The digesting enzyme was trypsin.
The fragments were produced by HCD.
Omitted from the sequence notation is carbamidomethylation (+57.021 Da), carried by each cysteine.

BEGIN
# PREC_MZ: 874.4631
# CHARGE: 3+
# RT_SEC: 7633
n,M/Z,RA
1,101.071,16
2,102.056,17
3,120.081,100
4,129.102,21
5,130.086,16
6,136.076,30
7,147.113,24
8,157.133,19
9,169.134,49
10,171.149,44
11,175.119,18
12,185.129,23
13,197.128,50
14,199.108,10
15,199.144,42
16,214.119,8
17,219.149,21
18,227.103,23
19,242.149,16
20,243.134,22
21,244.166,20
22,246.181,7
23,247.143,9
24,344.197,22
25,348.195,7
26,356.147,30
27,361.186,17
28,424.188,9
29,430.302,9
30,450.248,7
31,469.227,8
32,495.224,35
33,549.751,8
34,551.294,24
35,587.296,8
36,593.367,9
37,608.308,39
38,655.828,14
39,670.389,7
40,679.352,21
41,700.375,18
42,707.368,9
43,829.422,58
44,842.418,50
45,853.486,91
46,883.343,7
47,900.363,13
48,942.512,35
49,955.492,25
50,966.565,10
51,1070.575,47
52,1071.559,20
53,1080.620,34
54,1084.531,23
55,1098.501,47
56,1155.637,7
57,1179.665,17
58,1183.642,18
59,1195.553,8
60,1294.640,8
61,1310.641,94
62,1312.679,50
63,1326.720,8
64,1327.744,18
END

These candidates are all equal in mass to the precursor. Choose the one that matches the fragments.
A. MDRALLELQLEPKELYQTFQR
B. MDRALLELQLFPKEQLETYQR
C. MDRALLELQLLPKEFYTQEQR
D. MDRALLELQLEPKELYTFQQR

Which one? A, MDRALLELQLEPKELYQTFQR. Count of matched b and y ions: 14 for A, 7 for B, 7 for C and 12 for D.

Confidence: 0.99
Peak labels: 101.071 Q immonium, 102.056 E immonium, 120.081 F immonium, 136.076 Y immonium, 175.119 y1, 450.248 y3, 551.294 y4, 587.296 b5, 679.352 y5, 700.375 b6, 829.422 b7, 842.418 y6, 942.512 b8, 955.492 y7, 1070.575 b9, 1084.531 y8, 1179.665 y19-NH3 2+, 1183.642 b10, 1312.679 b11